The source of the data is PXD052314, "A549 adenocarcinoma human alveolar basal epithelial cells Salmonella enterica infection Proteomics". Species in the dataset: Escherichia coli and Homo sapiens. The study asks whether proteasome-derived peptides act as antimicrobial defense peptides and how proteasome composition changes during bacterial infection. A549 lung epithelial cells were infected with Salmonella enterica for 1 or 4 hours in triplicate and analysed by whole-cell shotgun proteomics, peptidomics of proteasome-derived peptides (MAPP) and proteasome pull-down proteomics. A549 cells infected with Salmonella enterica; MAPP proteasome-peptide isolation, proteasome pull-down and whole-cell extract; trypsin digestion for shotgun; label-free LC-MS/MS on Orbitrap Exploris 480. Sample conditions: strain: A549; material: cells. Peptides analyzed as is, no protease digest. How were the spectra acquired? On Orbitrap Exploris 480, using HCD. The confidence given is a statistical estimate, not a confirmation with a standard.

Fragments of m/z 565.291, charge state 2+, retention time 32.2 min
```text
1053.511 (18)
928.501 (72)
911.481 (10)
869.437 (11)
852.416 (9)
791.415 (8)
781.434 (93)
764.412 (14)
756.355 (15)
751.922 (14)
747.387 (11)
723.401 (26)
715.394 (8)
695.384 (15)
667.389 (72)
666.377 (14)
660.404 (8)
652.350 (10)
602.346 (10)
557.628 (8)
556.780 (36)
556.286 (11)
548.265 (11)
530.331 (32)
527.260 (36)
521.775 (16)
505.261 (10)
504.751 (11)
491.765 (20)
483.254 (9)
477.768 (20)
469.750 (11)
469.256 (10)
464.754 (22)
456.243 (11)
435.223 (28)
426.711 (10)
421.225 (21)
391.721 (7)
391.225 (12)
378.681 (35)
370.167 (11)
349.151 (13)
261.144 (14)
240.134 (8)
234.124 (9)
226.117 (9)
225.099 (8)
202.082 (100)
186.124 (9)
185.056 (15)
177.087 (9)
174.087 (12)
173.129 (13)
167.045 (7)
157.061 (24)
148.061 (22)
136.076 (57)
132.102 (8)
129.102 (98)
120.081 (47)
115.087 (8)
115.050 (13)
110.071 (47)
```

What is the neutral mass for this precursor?
Using (m/z − 1.00728) × 2, the mass is 1128.567 Da.

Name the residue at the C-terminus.
Glutamate (E)

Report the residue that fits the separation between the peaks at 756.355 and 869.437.
The residue matching the gap of 113.082 is leucine or isoleucine (L/I), residue mass 113.084.

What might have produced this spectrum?
* SNFNHRLLE (prob. 0.99)

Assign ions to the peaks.
y1 +E 148.061; y2 +L 261.144; y4 +RL 530.331; y5 +H 667.389; y6 +N 781.434; y7 +F 928.501; y7++ 464.754; y8++ +N 521.775; b2 +SN 202.082; b3 +F 349.151; b6 +NHR 756.355; b6++ 378.681; b7 +L 869.437; b7++ 435.223; b8++ +L 491.765; y6-NH3 764.412; y7-NH3 911.481; y7-NH3++ 456.243; b2-NH3 185.056; b6-NH3++ 370.167; b7-NH3 852.416; b7-NH3++ 426.711; b8-NH3++ 483.254; a2 174.087; precursor-H2O++ 556.286; precursor-NH3++ 556.780; imm H 110.071; imm F 120.081